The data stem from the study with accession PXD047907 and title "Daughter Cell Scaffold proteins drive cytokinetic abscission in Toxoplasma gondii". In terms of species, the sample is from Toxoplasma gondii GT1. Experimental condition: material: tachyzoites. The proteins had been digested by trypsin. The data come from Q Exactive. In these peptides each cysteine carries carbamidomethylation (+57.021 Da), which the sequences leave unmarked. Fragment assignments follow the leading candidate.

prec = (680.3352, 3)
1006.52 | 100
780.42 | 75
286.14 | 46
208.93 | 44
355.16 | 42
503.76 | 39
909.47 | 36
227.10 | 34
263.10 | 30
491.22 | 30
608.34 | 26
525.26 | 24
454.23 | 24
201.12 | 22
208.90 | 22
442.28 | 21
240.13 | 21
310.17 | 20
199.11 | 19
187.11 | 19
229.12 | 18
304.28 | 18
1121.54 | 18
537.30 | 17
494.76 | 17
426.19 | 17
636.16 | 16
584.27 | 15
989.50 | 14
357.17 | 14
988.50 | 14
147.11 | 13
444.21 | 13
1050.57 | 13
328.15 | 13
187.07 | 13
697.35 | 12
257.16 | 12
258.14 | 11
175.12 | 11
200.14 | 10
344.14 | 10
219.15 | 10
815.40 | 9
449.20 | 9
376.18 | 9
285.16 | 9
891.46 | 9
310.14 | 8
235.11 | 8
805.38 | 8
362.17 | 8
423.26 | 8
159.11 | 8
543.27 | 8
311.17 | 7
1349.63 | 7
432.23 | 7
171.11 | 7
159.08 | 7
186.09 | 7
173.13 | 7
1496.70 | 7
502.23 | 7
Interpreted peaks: 147.11 = y1 +K; 310.17 = y2 +Y; 423.26 = y3 +L; 537.30 = y4 +N; 608.34 = y5 +A; 780.42 = y7 +TA; 909.47 = y8 +E; 1006.52 = y9 +P; 503.76 = y9++; 1121.54 = y10 +D; 1349.63 = y12 +DL; 187.07 = b2 +AD; 286.14 = b3 +V; 357.17 = b4 +A; 444.21 = b5 +S; 543.27 = b6 +V; 805.38 = b8 +FD; 891.46 = y8-H2O; 988.50 = y9-H2O; 989.50 = y9-NH3; 494.76 = y9-H2O++; 426.19 = b5-H2O; 525.26 = b6-H2O; 159.08 = a2; 258.14 = a3; 159.11 = internal-SV-CO; 171.11 = internal-VA; 186.09 = internal-AN; 187.11 = internal-SV; 199.11 = internal-PE-CO; 201.12 = internal-DL-CO; 227.10 = internal-PE; 229.12 = internal-DL; 235.11 = internal-FD-CO; 263.10 = internal-FD; 310.14 = internal-PET-H2O; 328.15 = internal-PET; 344.14 = internal-DLD; 362.17 = internal-VFD; 376.18 = internal-FDL; 449.20 = internal-SVFD; 491.22 = internal-FDLD; 584.27 = internal-PETAAN
Putative IDs: {"ADVASVFDLDPETAANLYK": 0.99}
Mods: none
Chemical formula: C91H139N21O32
Theoretical neutral mass: 2037.9895 Da
Matched intensity: 72%
Bond coverage: 16 of 18
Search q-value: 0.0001
Stretches of unproven order: A1-D2, T13-A14